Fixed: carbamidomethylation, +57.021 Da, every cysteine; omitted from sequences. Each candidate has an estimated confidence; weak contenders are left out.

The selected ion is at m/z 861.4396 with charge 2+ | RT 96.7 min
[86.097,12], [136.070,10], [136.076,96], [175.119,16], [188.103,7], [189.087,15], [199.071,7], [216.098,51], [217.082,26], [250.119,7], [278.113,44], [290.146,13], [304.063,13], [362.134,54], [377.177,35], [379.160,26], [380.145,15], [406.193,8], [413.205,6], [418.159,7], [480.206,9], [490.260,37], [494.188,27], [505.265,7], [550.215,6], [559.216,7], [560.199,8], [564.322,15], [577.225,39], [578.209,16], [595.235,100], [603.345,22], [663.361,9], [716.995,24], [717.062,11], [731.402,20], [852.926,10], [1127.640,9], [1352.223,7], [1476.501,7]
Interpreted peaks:
m/z 175.119: y_1
m/z 290.146: y_2
m/z 377.177: y_3
m/z 490.260: y_4
m/z 603.345: y_5
m/z 731.402: y_6
m/z 1127.640: y_10
m/z 564.322: y_10++
m/z 217.082: b_2
m/z 380.145: b_3
m/z 494.188: b_4
m/z 595.235: b_5
m/z 663.361: y_12-NH3++
m/z 199.071: b_2-H2O
m/z 362.134: b_3-H2O
m/z 577.225: b_5-H2O
m/z 578.209: b_5-NH3
m/z 189.087: a_2
m/z 852.926: p-NH3++
m/z 188.103: int. NT-CO
m/z 216.098: int. NT
m/z 250.119: int. YN-CO
m/z 278.113: int. YN
m/z 379.160: int. TYN
m/z 480.206: int. TYNT
m/z 86.097: imm L/I
m/z 136.076: imm Y
Call: DTYNTPVTVQILSDR
P(correct): 0.99
Could also be: none in contention
Calculated mass: 1720.8632 Da | Error: +0.9 ppm | Backbone bonds with an ion: 10 of 14 | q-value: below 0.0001 | Organism: Cryptococcus neoformans | Precursor neutral mass: 1720.865 Da | Order taken from the database: D1-T2, P6-V9

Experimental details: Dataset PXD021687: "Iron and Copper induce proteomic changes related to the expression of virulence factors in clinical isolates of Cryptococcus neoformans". In terms of species, the sample is from Cryptococcus neoformans VNI. Sample details: strain: clinical isolate 2807 (VNI); material: cytoplasmic protein extract of yeast cells; medium: minimal medium. The proteins underwent trypsin digestion. Acquired on Q Exactive HF.